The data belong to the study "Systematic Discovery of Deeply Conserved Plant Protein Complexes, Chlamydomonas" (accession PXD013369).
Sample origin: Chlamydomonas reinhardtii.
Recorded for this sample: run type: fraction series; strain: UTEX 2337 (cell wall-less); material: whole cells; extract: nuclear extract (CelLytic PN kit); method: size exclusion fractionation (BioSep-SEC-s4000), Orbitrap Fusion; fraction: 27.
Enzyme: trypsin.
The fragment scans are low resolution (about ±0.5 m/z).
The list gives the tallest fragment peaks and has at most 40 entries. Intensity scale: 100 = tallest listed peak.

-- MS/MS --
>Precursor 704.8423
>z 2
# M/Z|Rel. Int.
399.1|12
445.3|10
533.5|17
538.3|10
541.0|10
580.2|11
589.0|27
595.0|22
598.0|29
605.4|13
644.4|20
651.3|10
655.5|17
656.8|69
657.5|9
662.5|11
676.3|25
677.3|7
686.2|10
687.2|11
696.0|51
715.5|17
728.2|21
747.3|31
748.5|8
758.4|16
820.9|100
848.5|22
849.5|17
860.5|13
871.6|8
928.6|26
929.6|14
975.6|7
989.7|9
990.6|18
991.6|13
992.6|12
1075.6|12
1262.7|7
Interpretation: VDEHGLGYYLDK 99%
Calculated monoisotopic mass: 1407.6670 Da | Intensity explained: 25% | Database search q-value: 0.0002 | Protein match: Beta-catenin-like protein 1 N-terminal domain-containing protein (CHLRE_02g093300v5, A0A2K3E1E8) | Residues: 44-55 | Protein's organism: Chlamydomonas reinhardtii
Labelled peaks: 533.5 -> y9++ | 538.3 -> y4+ or b5+ | 598.0 -> y10++ | 651.3 -> b6+ | 655.5 -> y11++ | 696.0 -> precursor-H2O++ | 758.4 -> y6+ | 928.6 -> y8+ | 929.6 -> y8+ 13C | 1262.7 -> b11+